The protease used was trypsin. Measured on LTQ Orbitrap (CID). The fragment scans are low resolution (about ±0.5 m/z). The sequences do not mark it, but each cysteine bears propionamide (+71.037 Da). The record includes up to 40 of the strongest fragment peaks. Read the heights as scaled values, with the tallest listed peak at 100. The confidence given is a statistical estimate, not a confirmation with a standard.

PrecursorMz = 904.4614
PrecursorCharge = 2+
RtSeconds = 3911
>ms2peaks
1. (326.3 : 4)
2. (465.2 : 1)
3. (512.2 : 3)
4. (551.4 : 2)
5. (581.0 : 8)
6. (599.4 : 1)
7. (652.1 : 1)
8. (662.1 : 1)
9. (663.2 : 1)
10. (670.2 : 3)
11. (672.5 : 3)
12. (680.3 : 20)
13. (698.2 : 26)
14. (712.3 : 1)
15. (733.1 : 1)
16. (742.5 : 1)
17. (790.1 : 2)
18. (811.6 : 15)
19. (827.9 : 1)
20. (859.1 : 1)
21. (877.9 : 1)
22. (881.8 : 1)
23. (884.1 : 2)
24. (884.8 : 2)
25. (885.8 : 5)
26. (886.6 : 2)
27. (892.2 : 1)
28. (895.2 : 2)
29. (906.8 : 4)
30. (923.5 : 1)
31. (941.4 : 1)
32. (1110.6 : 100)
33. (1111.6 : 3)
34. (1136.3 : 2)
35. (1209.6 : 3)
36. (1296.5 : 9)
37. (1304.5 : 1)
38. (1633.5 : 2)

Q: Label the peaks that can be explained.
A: {"y6": 672.5, "y10": 1110.6, "y11": 1209.6, "y12": 1296.5, "y15^2+": 811.6, "b5": 512.2, "b7": 698.2, "b16": 1633.5, "b6-H2O": 581.0, "b7-H2O": 680.3, "a7": 670.2, "y10 isotope": 1111.6}

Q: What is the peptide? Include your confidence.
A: VSPEVSVPEPDPAETVR, probability 99%

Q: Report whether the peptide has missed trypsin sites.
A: No, none.

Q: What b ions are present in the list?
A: b5, b7 and b16.

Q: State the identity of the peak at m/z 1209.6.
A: That peak, m/z 1209.6, is y11: the last 11 residues (VPEPDPAETVR), charge 1+.